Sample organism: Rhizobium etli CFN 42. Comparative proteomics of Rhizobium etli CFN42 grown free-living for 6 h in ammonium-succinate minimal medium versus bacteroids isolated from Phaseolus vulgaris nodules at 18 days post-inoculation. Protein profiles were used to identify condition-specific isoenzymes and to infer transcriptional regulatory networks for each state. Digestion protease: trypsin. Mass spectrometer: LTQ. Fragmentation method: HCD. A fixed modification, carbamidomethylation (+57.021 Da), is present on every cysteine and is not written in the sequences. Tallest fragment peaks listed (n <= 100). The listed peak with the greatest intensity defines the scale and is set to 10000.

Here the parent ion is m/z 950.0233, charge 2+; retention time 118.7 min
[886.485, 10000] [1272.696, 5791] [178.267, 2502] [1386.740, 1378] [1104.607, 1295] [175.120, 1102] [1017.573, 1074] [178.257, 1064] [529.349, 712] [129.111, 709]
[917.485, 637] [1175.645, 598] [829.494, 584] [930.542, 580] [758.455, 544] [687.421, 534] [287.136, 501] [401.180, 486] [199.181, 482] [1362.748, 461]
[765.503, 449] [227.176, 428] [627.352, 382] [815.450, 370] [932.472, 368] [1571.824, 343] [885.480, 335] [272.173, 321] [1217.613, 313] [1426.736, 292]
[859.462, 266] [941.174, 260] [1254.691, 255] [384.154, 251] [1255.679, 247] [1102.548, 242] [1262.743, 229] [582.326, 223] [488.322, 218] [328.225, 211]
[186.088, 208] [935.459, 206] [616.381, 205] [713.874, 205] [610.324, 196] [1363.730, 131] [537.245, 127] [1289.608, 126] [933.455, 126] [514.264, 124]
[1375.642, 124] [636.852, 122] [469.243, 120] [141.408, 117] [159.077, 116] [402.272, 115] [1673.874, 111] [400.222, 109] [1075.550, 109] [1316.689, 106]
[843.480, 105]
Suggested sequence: LITGQNPASSTAAAQSLLR, 99%
Modified residues: none
Calculated mass: 1898.0221 Da
Explained intensity: 45%
Cleavages seen: 14 of 18
Protein match: Hypothetical conserved protein (RHE_PF00538, Q2JYA9)
Protein positions: 204-222
Taxon: Rhizobium etli
Neutral mass: 1898.032 Da
Residues the ladder does not order: G4-Q5, S16-L18
Fragment assignments:
- internal TG, 159.08
- y1, 175.12
- internal GQ, 186.09
- a2, 199.18
- b2, 227.18
- internal TGQ, 287.14
- b3, 328.23
- internal ITGQ, 400.22
- internal TGQN, 401.18
- y4, 488.32
- b6-NH3, 610.32
- y5, 616.38
- b6, 627.35
- y13++, 636.85
- y6, 687.42
- y7, 758.46
- y8, 829.49
- y9, 930.54
- y10, 1017.57
- y11, 1104.61
- y12, 1175.65
- y13-H2O, 1254.69
- y13-NH3, 1255.68
- y13, 1272.70
- y14, 1386.74
- y16, 1571.82